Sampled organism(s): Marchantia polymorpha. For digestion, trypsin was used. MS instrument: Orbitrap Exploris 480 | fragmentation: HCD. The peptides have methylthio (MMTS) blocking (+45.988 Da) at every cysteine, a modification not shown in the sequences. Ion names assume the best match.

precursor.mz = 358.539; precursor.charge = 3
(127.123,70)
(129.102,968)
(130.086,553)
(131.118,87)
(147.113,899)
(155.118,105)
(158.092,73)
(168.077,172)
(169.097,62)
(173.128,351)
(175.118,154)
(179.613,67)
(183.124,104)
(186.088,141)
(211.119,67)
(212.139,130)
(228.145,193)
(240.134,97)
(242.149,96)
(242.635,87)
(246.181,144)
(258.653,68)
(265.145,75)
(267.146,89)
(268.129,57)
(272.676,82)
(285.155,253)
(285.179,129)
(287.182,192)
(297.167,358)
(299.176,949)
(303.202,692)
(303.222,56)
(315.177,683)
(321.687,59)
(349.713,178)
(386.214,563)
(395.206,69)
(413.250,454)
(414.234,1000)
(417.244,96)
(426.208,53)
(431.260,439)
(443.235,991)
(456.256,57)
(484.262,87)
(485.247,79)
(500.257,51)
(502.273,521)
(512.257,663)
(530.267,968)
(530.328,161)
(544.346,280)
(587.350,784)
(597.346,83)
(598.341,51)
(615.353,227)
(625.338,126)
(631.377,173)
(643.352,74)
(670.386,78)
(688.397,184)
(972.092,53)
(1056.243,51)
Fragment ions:
147.113  y1 +K
246.181  y2 +V
303.202  y3 +G
431.260  y4 +Q
544.346  y5 +L
272.676  y5 2+
631.377  y6 +S
688.397  y7 +G
228.145  b2 +RA
315.177  b3 +S
158.092  b3 2+
386.214  b4 +A
443.235  b5 +G
530.267  b6 +S
643.352  b7 +L
129.102  y1-H2O
130.086  y1-NH3
413.250  y4-H2O
414.234  y4-NH3
670.386  y7-H2O
211.119  b2-NH3
297.167  b3-H2O
426.208  b5-NH3
512.257  b6-H2O
625.338  b7-H2O
287.182  a3
502.273  a6
615.353  a7
186.088  internal QG
242.149  internal LQ
285.155  internal QGV
Best hit: RASAGSLQGVK - very strong
Modified residues: none
Elemental formula: C44H80N16O15
Calculated mass: 1072.5989 Da
Matched intensity: 72%
Measured neutral mass: 1072.595 Da